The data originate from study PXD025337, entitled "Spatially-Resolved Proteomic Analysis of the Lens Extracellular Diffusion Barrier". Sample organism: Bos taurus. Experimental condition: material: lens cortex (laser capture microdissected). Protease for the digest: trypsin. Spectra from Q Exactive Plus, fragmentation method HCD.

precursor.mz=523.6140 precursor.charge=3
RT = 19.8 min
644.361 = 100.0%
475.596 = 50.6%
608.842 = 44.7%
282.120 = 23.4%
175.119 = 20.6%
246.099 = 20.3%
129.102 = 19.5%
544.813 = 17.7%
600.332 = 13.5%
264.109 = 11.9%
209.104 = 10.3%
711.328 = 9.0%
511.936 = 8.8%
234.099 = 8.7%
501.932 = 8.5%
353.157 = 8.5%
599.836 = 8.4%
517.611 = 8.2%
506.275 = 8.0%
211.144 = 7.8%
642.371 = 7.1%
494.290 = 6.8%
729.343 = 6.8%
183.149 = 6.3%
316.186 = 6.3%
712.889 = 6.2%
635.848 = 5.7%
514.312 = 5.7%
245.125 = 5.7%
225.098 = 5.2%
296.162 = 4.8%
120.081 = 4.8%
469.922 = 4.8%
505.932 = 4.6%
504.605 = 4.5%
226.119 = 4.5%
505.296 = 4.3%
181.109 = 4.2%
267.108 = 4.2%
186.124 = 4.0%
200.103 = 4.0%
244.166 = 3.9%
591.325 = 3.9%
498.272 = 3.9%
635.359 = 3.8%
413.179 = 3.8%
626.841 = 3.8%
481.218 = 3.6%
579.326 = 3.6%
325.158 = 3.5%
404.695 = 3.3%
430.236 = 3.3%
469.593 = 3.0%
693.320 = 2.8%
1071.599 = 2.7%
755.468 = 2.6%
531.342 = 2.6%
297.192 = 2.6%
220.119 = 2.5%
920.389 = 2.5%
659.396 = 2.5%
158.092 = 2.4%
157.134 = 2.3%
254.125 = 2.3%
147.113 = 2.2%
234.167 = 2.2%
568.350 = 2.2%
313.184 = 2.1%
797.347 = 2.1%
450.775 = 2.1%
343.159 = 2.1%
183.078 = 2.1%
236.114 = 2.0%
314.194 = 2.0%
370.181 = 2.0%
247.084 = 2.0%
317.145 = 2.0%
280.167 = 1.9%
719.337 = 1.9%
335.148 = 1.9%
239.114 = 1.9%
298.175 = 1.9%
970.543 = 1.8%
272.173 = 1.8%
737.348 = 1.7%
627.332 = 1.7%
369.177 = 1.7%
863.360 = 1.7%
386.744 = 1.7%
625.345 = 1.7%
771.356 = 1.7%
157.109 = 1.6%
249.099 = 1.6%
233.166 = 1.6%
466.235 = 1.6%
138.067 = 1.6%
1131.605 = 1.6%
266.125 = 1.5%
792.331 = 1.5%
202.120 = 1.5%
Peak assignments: y1 +R at 175.119, y4 +SIR at 531.342, y5 +Q at 659.396, y6 2+ +I at 386.744, y7 2+ +Q at 450.775, y8 2+ +S at 494.290, y9 2+ +T at 544.813, y10 2+ +Q at 608.842, y11 2+ +A at 644.361, y12 2+ +H at 712.889, y12 3+ at 475.596, y13 3+ +S at 504.605, b3 +GSH at 282.120, b4 +A at 353.157, b5 +Q at 481.218, b7 2+ +TS at 335.148, b8 +Q at 797.347, y1-H2O at 157.109, y1-NH3 at 158.092, y2-NH3 at 314.194, y4-NH3 at 514.312, y5-NH3 at 642.371, y8-NH3 at 970.543, y9-NH3 at 1071.599, y10-H2O 2+ at 599.836, y10-NH3 2+ at 600.332, y11-H2O 2+ at 635.359, y11-NH3 2+ at 635.848, b3-H2O at 264.109, a3 at 254.125, precursor-H2O 3+ at 517.611, HA-CO internal at 181.109, AQ internal at 200.103, HA internal at 209.104, SH internal at 225.098, QTS internal at 317.145
Match: GSHAQTSQIQSIRR
Estimated probability: 0.99
Next best: -
Molecular formula: C63H109N25O22 | Theoretical neutral mass: 1567.8179 Da | Explained intensity: 61% | Bonds covered: 11 of 13 | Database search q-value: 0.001 | Protein: Beta-crystallin A3 (CRYBA1, P11843) | Precursor neutral mass: 1567.820 Da | Peptide ends: one end was not made by the enzyme | Residues whose order the peaks leave open: S11-R13